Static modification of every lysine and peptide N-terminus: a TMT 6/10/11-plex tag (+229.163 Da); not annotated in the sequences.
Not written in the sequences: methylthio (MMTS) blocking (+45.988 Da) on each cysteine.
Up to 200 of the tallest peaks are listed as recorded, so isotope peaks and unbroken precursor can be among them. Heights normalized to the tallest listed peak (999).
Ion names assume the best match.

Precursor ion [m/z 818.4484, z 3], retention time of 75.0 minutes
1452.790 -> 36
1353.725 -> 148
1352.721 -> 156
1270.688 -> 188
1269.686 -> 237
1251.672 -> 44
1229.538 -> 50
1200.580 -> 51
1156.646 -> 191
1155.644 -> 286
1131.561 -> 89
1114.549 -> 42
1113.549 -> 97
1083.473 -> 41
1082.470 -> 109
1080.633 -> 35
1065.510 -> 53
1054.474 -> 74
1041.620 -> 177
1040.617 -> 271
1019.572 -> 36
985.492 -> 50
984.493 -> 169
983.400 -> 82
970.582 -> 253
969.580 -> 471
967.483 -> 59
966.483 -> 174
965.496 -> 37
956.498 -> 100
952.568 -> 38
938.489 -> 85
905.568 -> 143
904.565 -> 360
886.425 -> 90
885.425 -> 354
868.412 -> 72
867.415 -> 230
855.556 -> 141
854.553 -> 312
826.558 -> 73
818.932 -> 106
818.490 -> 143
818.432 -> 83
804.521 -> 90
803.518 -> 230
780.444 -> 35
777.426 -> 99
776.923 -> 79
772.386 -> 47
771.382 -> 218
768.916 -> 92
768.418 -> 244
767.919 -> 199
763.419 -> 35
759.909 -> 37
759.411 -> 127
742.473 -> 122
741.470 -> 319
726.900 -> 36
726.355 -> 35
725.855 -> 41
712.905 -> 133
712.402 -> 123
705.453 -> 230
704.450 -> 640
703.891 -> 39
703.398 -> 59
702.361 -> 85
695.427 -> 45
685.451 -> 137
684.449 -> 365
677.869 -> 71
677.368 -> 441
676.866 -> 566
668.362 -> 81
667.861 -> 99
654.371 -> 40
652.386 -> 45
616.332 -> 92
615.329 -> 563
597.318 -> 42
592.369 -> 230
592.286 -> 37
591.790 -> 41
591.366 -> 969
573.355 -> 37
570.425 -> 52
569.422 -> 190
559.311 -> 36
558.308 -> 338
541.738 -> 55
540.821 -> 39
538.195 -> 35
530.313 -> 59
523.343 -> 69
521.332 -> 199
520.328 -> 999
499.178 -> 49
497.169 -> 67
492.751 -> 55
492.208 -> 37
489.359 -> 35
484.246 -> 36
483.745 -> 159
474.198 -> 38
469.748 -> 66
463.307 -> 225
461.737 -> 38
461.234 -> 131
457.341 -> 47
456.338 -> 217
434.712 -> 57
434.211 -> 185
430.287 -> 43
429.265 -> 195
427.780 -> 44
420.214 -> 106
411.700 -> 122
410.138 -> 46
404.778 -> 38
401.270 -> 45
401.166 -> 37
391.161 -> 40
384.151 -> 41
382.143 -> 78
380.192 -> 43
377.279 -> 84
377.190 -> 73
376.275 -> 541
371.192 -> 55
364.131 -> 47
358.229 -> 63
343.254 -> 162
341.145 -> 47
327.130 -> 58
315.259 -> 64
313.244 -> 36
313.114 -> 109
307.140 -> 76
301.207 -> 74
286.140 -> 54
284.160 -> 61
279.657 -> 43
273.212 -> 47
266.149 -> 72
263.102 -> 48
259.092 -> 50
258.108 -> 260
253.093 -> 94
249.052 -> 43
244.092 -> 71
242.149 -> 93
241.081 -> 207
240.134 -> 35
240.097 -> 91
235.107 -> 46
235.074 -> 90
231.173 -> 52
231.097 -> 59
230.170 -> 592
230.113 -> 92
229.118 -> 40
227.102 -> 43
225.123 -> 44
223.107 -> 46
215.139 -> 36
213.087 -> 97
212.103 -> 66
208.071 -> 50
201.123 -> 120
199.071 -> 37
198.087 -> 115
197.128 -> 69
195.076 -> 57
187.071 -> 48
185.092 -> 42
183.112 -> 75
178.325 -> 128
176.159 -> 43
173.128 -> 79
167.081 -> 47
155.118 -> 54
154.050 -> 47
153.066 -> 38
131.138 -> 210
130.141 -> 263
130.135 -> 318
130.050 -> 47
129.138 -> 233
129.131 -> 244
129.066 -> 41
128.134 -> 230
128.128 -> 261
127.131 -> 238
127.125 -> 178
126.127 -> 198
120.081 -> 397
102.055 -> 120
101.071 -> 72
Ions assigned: 376.275 -> y1+; 463.307 -> y2+; 520.328 -> y3+; 591.366 -> y4+; 704.450 -> y5+; 803.518 -> y6+; 904.565 -> y7+; 343.254 -> b1+; 456.338 -> b2+; 569.422 -> b3+; 684.449 -> b4+; 741.470 -> b5+; 854.553 -> b6+; 969.580 -> b7+; 1040.617 -> b8+; 1155.644 -> b9+; 1269.686 -> b10+; 573.355 -> y4-H2O+; 1251.672 -> b10-H2O+; 1352.721 -> b11-H3PO4+; 315.259 -> a1+; 826.558 -> a6+; 101.071 -> AG-CO internal; 129.066 -> AG internal; 173.128 -> VT-CO internal; 183.112 -> VT-H2O internal; 187.071 -> DA internal; 201.123 -> VT internal; 229.118 -> LD internal; 242.149 -> IAG internal; 286.140 -> LDG internal; 401.166 -> DGLD internal; 230.170 -> tag ion; 126.127 -> tag reporter; 127.125 -> tag reporter; 127.131 -> tag reporter; 128.128 -> tag reporter; 128.134 -> tag reporter; 129.131 -> tag reporter; 129.138 -> tag reporter; 130.135 -> tag reporter; 130.141 -> tag reporter; 131.138 -> tag reporter; 231.173 -> tag ion M+1; 377.279 -> y1+ M+1; 457.341 -> b2+ M+1; 521.332 -> y3+ M+1; 570.425 -> b3+ M+1; 592.369 -> y4+ M+1; 685.451 -> b4+ M+1; 705.453 -> y5+ M+1; 742.473 -> b5+ M+1; 804.521 -> y6+ M+1; 855.556 -> b6+ M+1; 905.568 -> y7+ M+1; 970.582 -> b7+ M+1; 1041.620 -> b8+ M+1; 1156.646 -> b9+ M+1; 1270.688 -> b10+ M+1; 1353.725 -> b11-H3PO4+ M+1
Interpretation: IILDGLDADNT[+79.9663]VTVIAGSK
Reliability: very high
Mods: phosphorylation on T11; Calculated monoisotopic mass: 2452.3232 Da; Intensity explained: 51%; Backbone bonds with an ion: 17 of 18; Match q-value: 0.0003; Taxon: Mus musculus; Order taken from the database: T11-V12

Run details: Source organism: Mus musculus. Tissue proteins extracted, trypsin digested, TMT 10-plex labeled and pooled; acetyl-lysine immunoaffinity enrichment, then TiO2 phosphopeptide enrichment of flow-through; 2D nanoLC-MS/MS on Dionex UltiMate 3000 with Orbitrap Fusion Lumos, MS2 quantification. The sample: strain: C57BL/6J; material: quadriceps muscle; extract: TiO2 phosphopeptide enrichment (acetyl-lysine flow-through); sex: female; mixed groups: young, aged, aged + Corylin, pooled reference. Digestion of the proteins employed trypsin. Measurements were performed with Orbitrap Fusion Lumos as the instrument.